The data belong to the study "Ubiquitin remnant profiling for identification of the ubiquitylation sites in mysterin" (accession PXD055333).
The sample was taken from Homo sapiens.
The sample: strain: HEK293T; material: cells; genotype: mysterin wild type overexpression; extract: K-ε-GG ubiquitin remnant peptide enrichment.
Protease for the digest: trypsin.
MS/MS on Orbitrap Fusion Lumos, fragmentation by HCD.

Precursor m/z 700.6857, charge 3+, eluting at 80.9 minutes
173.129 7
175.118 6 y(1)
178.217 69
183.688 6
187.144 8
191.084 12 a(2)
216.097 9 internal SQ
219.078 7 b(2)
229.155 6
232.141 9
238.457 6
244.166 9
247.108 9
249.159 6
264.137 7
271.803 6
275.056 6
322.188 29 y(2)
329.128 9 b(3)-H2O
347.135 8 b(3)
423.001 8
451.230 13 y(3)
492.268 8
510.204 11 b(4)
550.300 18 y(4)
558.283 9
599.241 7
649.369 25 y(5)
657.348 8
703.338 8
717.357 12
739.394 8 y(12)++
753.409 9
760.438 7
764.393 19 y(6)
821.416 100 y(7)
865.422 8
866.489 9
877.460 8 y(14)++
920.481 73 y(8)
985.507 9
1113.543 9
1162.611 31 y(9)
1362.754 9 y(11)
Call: MSQYLDSLK[GG]VGDVVEFR
Match probability: 0.99
Not ruled out: none found
Mods: a diglycine remnant of ubiquitin on K9
Chemical formula: C92H146N24O30S
Cleavages seen: 14 of 16
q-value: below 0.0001
Protein: NADH-cytochrome b5 reductase 1 (CYB5R1, Q9UHQ9)
Precursor neutral mass: 2099.035 Da